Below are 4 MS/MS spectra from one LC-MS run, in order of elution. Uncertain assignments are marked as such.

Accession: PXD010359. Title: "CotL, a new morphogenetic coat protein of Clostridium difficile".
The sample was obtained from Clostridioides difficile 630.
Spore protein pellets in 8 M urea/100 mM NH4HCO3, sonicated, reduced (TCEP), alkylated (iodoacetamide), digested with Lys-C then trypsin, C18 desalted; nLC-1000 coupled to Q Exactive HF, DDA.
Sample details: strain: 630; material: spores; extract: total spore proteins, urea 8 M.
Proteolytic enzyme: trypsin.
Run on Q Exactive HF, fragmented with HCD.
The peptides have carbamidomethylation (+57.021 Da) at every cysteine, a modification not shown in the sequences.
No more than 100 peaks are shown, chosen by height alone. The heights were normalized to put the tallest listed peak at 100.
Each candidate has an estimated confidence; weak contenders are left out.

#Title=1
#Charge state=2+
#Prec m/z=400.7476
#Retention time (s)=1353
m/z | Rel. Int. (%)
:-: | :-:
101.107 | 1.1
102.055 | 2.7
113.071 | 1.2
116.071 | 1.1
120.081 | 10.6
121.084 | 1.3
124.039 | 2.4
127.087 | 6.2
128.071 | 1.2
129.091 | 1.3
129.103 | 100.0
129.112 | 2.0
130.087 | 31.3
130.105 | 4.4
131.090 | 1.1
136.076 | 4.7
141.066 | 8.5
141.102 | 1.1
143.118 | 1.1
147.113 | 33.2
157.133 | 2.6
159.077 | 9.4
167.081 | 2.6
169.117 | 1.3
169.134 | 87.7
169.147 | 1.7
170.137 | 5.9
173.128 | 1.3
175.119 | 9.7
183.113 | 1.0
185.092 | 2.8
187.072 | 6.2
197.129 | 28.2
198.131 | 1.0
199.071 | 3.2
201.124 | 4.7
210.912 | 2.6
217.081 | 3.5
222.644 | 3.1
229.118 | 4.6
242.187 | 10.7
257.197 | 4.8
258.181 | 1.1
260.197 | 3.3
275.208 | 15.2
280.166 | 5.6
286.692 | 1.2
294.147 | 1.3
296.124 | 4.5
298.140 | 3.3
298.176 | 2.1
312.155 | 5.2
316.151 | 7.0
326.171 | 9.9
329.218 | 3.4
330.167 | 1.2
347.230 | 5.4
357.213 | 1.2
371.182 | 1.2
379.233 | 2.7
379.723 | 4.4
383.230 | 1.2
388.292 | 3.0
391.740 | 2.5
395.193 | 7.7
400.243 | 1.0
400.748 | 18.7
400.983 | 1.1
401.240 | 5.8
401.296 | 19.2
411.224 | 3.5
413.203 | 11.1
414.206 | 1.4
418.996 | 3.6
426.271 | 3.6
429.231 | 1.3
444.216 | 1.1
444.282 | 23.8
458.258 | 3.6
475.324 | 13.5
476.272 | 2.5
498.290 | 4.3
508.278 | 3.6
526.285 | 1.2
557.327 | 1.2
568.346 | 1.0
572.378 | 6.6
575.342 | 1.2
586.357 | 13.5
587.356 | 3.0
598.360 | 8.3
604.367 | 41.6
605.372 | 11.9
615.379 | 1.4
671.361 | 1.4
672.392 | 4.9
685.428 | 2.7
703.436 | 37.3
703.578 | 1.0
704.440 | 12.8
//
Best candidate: KLDTVPK, low, 50%; alternatively PKLDSIK, very low, 20%; alternatively KLPDSIK, very low, 5%; alternatively none of these, very low, 25%
Assigned peaks for the first candidate:
- a1, 101.107
- y1-18, 129.103
- y1-17, 130.087
- y1-18+i, 130.105
- y1-17+i, 131.090
- y1, 147.113
- y4(2+), 222.644
- b2, 242.187
- a3, 329.218
- b3, 357.213
- precursor-18(2+), 391.740
- precursor(2+), 400.748
- y4-18, 426.271
- y4, 444.282
- b4, 458.258
- b5, 557.327
- y6, 672.392

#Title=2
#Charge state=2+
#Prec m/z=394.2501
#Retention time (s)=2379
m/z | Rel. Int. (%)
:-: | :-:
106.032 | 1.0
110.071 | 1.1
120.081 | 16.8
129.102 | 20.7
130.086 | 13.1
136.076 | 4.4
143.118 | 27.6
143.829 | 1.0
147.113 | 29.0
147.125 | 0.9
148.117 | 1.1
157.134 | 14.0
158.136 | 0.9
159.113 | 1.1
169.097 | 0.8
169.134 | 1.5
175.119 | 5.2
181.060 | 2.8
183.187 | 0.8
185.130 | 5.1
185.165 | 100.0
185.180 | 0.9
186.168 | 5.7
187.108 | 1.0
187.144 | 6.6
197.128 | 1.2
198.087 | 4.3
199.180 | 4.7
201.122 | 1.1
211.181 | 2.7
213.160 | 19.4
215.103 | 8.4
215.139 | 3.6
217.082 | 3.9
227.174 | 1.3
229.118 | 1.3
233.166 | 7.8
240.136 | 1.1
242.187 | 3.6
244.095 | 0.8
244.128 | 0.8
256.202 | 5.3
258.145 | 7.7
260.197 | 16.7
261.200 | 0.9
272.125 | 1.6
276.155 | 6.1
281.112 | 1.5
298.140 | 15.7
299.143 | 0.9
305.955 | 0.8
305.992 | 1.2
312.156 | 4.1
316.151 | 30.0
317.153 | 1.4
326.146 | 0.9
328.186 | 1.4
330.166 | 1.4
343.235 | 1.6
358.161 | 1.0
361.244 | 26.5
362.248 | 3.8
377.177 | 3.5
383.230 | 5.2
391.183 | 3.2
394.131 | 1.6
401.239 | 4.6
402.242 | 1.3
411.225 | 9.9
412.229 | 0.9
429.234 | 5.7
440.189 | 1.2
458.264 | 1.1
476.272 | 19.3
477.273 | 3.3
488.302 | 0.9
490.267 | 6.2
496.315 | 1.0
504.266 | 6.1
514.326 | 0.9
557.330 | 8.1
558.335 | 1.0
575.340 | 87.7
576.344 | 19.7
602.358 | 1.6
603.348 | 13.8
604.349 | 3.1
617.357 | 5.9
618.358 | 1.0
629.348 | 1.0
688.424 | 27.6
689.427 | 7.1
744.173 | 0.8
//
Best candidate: VIVDTLK, high, 98%
PTMs: none | Bond coverage: 6 of 6 | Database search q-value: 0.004 | Protein match: RNA polymerase sigma-54 factor (rpoN, Q181U0) | Location: 137-143
Assigned peaks:
- y1-18, 129.102
- y1-17, 130.086
- y1, 147.113
- y1+i, 148.117
- a2, 185.165
- a2+i, 186.168
- internal VD-28, 187.108
- internal TL-28, 187.144
- internal TL-18, 197.128
- b2, 213.160
- internal VD, 215.103
- internal TL, 215.139
- internal DT, 217.082
- y2-18, 242.187
- y2, 260.197
- y2+i, 261.200
- internal VDT-18, 298.140
- internal VDT-18+i, 299.143
- internal DTL-18, 312.156
- internal VDT, 316.151
- internal VDT+i, 317.153
- internal IVD, 328.186
- internal DTL, 330.166
- y3-18, 343.235
- y3, 361.244
- y3+i, 362.248
- internal IVDT, 429.234
- y4-18, 458.264
- y4, 476.272
- y4+i, 477.273
- y5-18, 557.330
- y5-18+i, 558.335
- y5, 575.340
- y5+i, 576.344
- y6, 688.424
- y6+i, 689.427

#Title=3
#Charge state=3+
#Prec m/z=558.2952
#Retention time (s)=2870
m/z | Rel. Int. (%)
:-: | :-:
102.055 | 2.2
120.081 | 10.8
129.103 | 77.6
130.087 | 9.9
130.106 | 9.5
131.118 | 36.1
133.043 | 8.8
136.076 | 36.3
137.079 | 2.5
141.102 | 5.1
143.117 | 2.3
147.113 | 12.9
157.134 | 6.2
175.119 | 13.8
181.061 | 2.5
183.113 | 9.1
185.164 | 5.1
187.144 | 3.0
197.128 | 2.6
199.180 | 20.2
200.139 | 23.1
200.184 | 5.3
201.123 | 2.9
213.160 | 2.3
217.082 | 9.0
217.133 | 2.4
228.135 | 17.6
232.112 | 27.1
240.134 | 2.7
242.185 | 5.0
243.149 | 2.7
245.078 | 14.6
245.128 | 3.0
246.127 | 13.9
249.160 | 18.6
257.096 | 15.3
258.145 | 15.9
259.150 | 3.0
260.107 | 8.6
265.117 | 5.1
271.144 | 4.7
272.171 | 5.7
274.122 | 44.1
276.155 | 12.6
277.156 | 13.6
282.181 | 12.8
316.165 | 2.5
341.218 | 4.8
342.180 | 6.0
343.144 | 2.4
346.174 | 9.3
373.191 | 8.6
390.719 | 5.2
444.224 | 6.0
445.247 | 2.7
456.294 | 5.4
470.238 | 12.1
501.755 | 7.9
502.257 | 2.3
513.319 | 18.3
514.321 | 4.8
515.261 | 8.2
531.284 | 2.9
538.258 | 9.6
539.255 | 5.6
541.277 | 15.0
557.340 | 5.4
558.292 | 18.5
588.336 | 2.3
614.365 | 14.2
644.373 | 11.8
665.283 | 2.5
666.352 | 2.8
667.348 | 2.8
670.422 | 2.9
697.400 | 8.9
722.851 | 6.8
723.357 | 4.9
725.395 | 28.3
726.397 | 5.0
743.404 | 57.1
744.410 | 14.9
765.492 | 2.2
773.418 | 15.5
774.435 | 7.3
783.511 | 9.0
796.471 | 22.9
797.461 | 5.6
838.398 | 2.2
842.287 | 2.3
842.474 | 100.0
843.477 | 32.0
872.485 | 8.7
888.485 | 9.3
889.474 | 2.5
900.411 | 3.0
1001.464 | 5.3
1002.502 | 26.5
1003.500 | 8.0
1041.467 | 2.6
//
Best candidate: not identified

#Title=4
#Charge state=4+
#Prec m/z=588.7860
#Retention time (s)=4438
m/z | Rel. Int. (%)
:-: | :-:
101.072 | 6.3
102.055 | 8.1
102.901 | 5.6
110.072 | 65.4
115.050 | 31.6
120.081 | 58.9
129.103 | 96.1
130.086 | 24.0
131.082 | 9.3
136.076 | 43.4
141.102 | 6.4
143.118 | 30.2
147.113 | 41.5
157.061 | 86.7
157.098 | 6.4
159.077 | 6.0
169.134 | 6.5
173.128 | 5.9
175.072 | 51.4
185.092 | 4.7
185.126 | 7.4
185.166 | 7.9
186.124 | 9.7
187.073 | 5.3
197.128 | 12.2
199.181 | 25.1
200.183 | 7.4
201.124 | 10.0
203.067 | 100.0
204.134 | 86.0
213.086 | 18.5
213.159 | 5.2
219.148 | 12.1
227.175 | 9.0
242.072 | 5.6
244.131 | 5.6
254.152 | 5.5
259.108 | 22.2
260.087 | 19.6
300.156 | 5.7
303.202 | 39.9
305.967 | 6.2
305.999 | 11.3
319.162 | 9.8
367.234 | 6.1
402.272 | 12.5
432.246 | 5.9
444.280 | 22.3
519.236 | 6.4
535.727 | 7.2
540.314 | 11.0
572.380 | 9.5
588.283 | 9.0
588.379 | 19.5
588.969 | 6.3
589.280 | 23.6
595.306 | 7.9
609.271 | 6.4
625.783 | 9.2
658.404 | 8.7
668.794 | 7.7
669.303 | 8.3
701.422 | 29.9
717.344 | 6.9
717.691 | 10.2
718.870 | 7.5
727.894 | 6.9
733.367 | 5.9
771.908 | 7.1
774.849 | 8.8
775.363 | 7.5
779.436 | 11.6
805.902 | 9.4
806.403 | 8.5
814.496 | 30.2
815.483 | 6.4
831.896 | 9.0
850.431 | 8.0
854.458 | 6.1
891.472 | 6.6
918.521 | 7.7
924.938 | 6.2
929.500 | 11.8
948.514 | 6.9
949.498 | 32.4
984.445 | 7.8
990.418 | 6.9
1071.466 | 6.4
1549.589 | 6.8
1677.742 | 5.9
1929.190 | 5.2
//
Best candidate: SDSPDATHSPMFHQIEGLVVGK, fairly high, 90%
PTMs: none | Bond coverage: 10 of 21 | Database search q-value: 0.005 | Protein match: Phenylalanine--tRNA ligase alpha subunit (pheS, Q189P4) | Location: 197-218
Assigned peaks:
- imm(Q), 101.072
- imm(E), 102.055
- imm(H), 110.072
- imm(F), 120.081
- y1-18, 129.103
- y1-17, 130.086
- y1, 147.113
- a2, 175.072
- y2-18, 186.124
- b2, 203.067
- y2, 204.134
- internal IEG, 300.156
- y3, 303.202
- y4, 402.272
- y10(2+), 540.314
- y6, 572.380
- y7, 701.422
- y13(2+), 727.894
- y8, 814.496